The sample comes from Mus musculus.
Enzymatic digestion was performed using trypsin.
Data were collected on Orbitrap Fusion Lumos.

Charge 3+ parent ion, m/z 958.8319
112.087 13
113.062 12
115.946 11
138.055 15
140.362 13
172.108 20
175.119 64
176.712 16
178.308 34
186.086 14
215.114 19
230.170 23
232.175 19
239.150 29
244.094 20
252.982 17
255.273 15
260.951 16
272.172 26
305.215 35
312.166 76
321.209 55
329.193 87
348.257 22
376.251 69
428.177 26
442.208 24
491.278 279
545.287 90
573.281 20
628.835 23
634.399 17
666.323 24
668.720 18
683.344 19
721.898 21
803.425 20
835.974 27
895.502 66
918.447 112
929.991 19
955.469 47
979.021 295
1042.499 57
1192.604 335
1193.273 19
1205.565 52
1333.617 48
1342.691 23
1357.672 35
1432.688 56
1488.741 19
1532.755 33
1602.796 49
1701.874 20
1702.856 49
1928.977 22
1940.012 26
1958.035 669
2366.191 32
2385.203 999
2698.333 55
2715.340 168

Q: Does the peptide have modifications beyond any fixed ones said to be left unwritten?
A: Yes, it carries a TMTpro tag on the N-terminus.

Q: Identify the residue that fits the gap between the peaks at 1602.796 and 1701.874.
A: The gap comes to 99.078. The residue that fits is valine (V), residue mass 99.068.

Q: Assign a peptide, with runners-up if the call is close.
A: (+304.21)-ADPSQDVRVAVVQYSGQGQQQPGR - near certain, 99%

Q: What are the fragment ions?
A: 112.09 -> R-NH3 immonium | 175.12 -> y1 | 215.11 -> y2-NH3 | 305.22 -> tag ion | 312.17 -> y3-NH3 | 329.19 -> y3 | 348.26 -> a1 | 376.25 -> b1 | 428.18 -> int DPSQ | 491.28 -> b2 | 683.34 -> int PSQDVR | 721.90 -> b11^2+ | 803.43 -> b5 | 918.45 -> b6 | 955.47 -> y9 | 979.02 -> y18^2+ | 1042.50 -> y10 | 1192.60 -> y22^2+ | 1205.57 -> y11 | 1333.62 -> y12 | 1432.69 -> y13 | 1602.80 -> y15 | 1701.87 -> y16 | 1940.01 -> y18-NH3 | 2366.19 -> y22-H2O

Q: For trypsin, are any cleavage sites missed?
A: The enzyme failed to cut after R8, giving a count of 1.

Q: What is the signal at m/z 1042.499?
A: The ion y10 gives the peak at m/z 1042.499; it corresponds to the last 10 residues (SGQGQQQPGR), charge 1+.

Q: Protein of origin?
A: Collagen alpha-1(VI) chain (Col6a1, Q04857), residues 862 to 885.

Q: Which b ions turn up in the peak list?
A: b1, b2, b5, b6 and b11.